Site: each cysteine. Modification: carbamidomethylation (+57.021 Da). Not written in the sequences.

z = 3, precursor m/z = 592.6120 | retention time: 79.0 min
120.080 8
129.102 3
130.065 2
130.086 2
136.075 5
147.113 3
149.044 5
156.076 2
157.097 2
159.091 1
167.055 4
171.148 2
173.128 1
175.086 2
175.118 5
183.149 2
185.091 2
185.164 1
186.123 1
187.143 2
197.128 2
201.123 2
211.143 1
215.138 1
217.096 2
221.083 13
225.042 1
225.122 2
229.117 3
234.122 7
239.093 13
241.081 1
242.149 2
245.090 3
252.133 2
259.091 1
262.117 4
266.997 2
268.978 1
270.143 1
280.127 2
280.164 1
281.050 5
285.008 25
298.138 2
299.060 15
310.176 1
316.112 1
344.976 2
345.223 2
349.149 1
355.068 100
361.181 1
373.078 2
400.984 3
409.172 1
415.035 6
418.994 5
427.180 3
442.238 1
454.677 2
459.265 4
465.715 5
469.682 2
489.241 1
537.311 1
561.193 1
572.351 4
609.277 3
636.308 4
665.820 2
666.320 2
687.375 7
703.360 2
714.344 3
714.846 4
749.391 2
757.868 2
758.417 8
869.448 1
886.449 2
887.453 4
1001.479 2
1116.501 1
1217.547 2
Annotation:
imm. F 120.080
y1 175.118
a2 234.122
b2-17 245.090
b2 262.117
b3 349.149
y3 361.181
y4 489.241
y10^2 609.277
y5 636.308
y11^2 665.820
y11^2 isotope 666.320
y12^2 714.344
y12^2 isotope 714.846
y6 749.391
y13^2 757.868
y7 886.449
y8 1001.479
y9 1116.501
y10 1217.547
First choice: NFSPLTDDHLFQADR (confidence 0.90)
Elemental formula: C78H114N22O26; Calculated mass: 1774.8275 Da; Precursor error: -7.5 ppm; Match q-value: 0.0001; Protein: Protein phosphatase 1 regulatory subunit 3A (Ppp1r3a, Q99MR9); Protein's organism: Mus musculus

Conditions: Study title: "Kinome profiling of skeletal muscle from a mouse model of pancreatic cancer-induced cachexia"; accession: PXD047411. Biological source: Mus musculus. Sample conditions: strain: C57BL/6J; material: quadriceps muscle; extract: multiplexed kinase inhibitor bead enrichment. For digestion, trypsin was used. The fragmentation method was HCD, and the measurements were made on Q Exactive HF.